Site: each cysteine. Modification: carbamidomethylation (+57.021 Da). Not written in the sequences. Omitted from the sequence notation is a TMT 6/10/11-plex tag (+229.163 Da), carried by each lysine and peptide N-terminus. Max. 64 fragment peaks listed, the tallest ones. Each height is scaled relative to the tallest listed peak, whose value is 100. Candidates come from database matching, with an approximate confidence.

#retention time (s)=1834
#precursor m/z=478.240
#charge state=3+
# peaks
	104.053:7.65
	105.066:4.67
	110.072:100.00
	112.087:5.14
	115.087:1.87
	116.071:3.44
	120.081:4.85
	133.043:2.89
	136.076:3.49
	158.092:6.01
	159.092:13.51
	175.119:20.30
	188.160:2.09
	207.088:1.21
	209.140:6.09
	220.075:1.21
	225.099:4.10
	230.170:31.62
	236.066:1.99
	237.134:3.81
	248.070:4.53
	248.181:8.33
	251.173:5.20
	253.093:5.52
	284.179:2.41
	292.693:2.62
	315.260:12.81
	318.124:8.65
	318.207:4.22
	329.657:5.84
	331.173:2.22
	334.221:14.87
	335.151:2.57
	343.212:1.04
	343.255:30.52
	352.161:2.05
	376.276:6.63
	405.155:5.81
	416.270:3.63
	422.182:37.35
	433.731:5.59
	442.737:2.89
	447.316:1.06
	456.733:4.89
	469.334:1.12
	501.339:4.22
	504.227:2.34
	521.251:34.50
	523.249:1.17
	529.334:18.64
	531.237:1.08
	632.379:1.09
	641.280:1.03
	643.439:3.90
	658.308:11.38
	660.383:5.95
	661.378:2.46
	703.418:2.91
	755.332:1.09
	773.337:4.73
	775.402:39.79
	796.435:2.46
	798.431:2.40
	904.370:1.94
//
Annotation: y1 175.119 | y2 335.151 | y3 422.182 | y4 521.251 | y5 658.308 | y5(2+) 329.657 | y6 773.337 | y7 904.370 | b1 343.255 | b2 529.334 | b4 775.402 | b5(2+) 456.733 | y1-17 158.092 | y2-17 318.124 | y3-17 405.155 | y4-17 504.227 | y5-17 641.280 | y6-18 755.332 | a1 315.260 | a2 501.339 | a3 632.379 | int. HV-28 209.140 | int. SC-28 220.075 | int. DH-28 225.099 | int. HV 237.134 | int. SC 248.070 | int. DH 253.093 | int. DHV 352.161 | imm M 104.053 | imm H 110.072 | imm R-17 112.087 | imm C(cam) 133.043 | imm W 159.092 | whole tag 230.170
Best hit: IWMDHVSCR [very strong, 99%]
Chemical formula: C59[13C]4H98N17[15N]O16S2; Monoisotopic mass: 1431.6954 Da; Bond coverage: 8 of 8; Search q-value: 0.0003; Organism: Homo sapiens; Order not fixed by the main ion series: none

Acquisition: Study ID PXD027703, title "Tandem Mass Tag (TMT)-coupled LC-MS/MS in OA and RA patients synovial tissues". The specimen is from Homo sapiens. Sample conditions: run type: fraction series; material: synovial tissue; mixed groups: rheumatoid arthritis pools and osteoarthritis pools; extract: high pH reversed-phase peptide fraction. Digestion of the proteins employed trypsin. Acquisition: HCD on Q Exactive.